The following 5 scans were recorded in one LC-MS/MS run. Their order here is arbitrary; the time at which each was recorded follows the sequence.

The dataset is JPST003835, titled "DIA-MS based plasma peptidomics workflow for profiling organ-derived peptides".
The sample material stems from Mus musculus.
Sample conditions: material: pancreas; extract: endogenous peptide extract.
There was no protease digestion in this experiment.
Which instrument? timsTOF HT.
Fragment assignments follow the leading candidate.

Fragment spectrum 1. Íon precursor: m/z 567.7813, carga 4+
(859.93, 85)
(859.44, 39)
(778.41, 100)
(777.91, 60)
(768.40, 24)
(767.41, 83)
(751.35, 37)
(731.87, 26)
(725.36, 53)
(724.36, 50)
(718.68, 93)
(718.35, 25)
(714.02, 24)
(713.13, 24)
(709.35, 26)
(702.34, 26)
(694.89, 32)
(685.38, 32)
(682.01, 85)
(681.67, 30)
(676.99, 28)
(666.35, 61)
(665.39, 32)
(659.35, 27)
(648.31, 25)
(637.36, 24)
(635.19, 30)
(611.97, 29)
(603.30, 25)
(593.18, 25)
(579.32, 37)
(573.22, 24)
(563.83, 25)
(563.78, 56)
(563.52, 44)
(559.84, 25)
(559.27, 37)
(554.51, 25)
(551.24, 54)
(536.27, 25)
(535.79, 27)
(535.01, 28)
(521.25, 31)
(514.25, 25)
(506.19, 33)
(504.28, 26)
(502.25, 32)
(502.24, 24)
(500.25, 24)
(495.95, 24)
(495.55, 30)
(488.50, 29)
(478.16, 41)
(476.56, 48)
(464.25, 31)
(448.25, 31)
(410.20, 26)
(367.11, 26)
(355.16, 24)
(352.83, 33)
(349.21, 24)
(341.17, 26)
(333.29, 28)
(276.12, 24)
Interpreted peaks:
* 579.32 = y4
* 666.35 = y5
* 767.41 = y6
* 448.25 = y7(2+)
* 777.91 = y13(2+)
* 859.44 = y14(2+)
* 681.67 = y17(3+)
* 724.36 = y18(3+)
* 551.24 = b5
* 276.12 = b5(2+)
* 352.83 = b9(3+)
* 751.35 = b13(2+)
* 563.52 = precursor-NH3(4+)
* 563.78 = precursor-NH3(4+) M+1
* 778.41 = y13(2+) M+1
Best hit: PQMGHYADRYPGKTSRLYQ (0.99)
tR = 12.8 min

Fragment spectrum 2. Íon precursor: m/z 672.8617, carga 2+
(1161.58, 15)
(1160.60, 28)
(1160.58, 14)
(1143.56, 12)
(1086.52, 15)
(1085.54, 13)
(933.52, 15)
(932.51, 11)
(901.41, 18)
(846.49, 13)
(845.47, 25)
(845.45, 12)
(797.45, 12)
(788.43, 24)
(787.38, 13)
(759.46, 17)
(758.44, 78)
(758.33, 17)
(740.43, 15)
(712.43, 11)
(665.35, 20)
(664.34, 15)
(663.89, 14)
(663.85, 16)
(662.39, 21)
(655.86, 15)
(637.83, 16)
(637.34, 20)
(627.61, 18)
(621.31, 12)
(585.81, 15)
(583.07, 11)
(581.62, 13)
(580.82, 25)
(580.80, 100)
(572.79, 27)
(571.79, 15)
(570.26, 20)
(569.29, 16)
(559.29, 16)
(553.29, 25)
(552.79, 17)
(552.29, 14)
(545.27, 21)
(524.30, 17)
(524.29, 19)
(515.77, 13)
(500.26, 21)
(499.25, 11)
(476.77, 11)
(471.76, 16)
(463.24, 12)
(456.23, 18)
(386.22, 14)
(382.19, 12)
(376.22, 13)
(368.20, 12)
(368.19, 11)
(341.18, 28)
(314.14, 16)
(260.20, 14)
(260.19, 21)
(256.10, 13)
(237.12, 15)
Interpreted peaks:
* 260.19 = y2
* 758.44 = y7
* 845.47 = y8
* 932.51 = y9
* 552.29 = y11(2+)
* 1160.60 = y12
* 580.80 = y12(2+)
* 637.34 = y13(2+)
* 1085.54 = b12
* 740.43 = y7-H2O
* 1086.52 = y11-NH3
* 1143.56 = y12-NH3
* 571.79 = y12-H2O(2+)
* 570.26 = b7-NH3
* 663.85 = precursor-H2O(2+)
* 664.34 = precursor-NH3(2+)
* 499.25 = internal-PSAKD
* 552.79 = y11(2+) M+1
Best hit: ALGGNSSPSAKDIK (0.99)
tR = 8.3 min

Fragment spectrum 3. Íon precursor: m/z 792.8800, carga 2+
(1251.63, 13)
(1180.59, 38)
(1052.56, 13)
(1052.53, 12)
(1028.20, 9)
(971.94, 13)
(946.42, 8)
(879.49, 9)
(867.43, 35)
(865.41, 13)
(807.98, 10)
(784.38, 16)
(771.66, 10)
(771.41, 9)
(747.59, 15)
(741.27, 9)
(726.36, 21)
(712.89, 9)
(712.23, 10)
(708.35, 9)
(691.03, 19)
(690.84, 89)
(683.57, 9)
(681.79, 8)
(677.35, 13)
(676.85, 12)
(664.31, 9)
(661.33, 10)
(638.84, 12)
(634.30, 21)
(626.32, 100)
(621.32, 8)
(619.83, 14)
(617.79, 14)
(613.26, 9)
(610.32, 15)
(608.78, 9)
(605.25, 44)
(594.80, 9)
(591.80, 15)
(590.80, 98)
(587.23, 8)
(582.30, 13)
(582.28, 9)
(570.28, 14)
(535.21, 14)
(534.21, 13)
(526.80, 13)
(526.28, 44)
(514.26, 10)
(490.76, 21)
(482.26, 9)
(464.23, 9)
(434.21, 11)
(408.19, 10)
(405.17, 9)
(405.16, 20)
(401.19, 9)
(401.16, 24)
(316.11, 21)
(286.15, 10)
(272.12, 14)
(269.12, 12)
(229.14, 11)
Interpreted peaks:
* 405.16 = y4
* 534.21 = y5
* 605.25 = y6
* 286.15 = b2
* 610.32 = b5
* 867.43 = b7
* 434.21 = b7(2+)
* 490.76 = b8(2+)
* 526.28 = b9(2+)
* 1180.59 = b10
* 590.80 = b10(2+)
* 1251.63 = b11
* 626.32 = b11(2+)
* 690.84 = b12(2+)
* 726.36 = b13(2+)
* 316.11 = y3-H2O
* 587.23 = y6-H2O
* 269.12 = b2-NH3
* 582.28 = b10-NH3(2+)
* 784.38 = precursor-NH3(2+)
Best hit: ERPLNEQIAEAEAD (0.99)
tR = 17.9 min

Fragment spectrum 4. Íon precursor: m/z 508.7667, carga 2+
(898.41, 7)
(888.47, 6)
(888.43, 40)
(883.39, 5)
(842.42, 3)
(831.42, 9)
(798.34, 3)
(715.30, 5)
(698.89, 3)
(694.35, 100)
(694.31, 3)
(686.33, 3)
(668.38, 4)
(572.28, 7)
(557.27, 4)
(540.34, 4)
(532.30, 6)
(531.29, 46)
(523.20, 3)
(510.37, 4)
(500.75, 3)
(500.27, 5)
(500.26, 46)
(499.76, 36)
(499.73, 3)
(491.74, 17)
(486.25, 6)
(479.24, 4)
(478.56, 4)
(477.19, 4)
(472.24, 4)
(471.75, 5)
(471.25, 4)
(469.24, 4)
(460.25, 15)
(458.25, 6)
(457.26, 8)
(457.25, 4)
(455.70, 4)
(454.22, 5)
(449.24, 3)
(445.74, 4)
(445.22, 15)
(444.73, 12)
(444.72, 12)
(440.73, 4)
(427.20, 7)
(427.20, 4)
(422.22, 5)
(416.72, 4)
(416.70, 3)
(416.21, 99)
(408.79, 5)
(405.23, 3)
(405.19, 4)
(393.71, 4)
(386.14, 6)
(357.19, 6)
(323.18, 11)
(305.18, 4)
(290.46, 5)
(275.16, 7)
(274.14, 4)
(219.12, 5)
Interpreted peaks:
* 460.25 = y4
* 531.29 = y5
* 694.35 = y6
* 831.42 = y7
* 416.21 = y7(2+)
* 888.43 = y8
* 444.72 = y8(2+)
* 323.18 = b3
* 486.25 = b4
* 686.33 = b6
* 842.42 = b7
* 471.25 = b8(2+)
* 305.18 = b3-H2O
* 458.25 = a4
* 499.76 = precursor-H2O(2+)
* 500.26 = precursor-NH3(2+)
* 357.19 = internal-AER
Best hit: KGHYAERVG (0.99)
tR = 4.4 min

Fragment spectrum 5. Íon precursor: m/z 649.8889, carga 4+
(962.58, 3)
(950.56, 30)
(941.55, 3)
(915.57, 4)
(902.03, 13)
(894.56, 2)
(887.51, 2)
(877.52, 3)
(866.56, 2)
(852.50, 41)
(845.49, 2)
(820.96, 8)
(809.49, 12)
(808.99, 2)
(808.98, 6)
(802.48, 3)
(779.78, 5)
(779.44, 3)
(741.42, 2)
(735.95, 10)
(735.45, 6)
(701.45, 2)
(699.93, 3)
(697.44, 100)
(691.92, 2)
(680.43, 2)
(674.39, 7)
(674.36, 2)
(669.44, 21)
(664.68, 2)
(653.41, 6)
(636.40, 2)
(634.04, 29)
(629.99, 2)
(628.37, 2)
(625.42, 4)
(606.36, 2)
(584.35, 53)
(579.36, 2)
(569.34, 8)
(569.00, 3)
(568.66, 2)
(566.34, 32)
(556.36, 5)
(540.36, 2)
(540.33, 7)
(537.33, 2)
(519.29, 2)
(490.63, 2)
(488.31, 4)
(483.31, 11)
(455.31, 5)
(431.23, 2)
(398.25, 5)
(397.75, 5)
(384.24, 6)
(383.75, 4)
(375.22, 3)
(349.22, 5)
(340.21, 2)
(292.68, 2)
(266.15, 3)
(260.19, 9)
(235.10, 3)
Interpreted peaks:
* 260.19 = y2
* 375.22 = y3
* 488.31 = y4
* 674.39 = y5
* 802.48 = y6
* 915.57 = y7
* 579.36 = y9(2+)
* 699.93 = y11(2+)
* 735.45 = y12(2+)
* 490.63 = y12(3+)
* 808.98 = y13(2+)
* 852.50 = y14(2+)
* 568.66 = y14(3+)
* 902.03 = y15(2+)
* 950.56 = y16(2+)
* 634.04 = y16(3+)
* 384.24 = b3
* 483.31 = b4
* 584.35 = b5
* 292.68 = b5(2+)
* 697.44 = b6
* 349.22 = b6(2+)
* 397.75 = b7(2+)
* 779.78 = b20(3+)
* 941.55 = y16-H2O(2+)
* 566.34 = b5-H2O
* 340.21 = b6-H2O(2+)
* 962.58 = b9-H2O
* 455.31 = a4
* 556.36 = a5
* 669.44 = a6
* 431.23 = internal-PVSF
* 735.95 = y12(2+) M+1
Best hit: NRLVTLPVSFAQLKNLKWLDLK (0.99)
tR = 46.7 min